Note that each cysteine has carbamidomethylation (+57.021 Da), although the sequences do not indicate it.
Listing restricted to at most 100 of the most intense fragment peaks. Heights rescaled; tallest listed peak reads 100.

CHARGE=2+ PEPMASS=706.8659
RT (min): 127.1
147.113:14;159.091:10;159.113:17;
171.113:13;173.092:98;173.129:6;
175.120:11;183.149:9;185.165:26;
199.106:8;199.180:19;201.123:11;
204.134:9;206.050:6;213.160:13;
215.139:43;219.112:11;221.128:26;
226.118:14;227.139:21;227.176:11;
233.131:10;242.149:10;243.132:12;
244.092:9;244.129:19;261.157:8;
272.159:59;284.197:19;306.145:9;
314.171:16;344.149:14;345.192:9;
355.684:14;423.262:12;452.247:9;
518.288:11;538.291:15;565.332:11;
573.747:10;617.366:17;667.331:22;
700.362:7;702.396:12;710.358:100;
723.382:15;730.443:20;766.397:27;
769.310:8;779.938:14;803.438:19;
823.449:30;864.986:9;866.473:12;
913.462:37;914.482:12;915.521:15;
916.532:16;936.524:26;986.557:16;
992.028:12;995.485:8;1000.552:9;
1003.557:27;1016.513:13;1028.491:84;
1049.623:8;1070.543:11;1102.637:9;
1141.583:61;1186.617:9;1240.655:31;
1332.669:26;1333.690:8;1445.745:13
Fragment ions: 147.113 -> y1 +K; 423.262 -> y3 +YL; 538.291 -> y4 +D; 667.331 -> y5 +E; 766.397 -> y6 +V; 913.462 -> y7 +F; 1028.491 -> y8 +D; 1141.583 -> y9 +L; 1240.655 -> y10 +V; 173.092 -> b2 +TA; 272.159 -> b3 +V; 284.197 -> internal AVL
Assignment: TAVLDFVEDYLK 99%
Molecular formula: C66H101N13O21
Explained intensity: 34%
Bonds covered: 9 of 11
Source protein: Syntaxin-18 (Stx18, A0A9J7KDZ5)
Organism: Cricetulus griseus
Neutral mass: 1411.717 Da
Looks chimeric with: AATFGLILDDVSLTHLTFGK, charge 3, m/z 707.05; its peaks: 204.134 -> y2; 244.129 -> b3; 565.332 -> y5; 702.396 -> y6; 803.438 -> y7; 916.532 -> y8; 1003.557 -> y9

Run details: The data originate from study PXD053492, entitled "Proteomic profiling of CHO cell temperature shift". Taxonomy: Cricetulus griseus. Sample details: strain: CHO-K1 (monoclonal antibody producing); material: cells; medium: SFM-II; treatment: 37 °C (no shift). Proteolysis: trypsin. Note that the data were acquired on Orbitrap Eclipse with HCD fragmentation.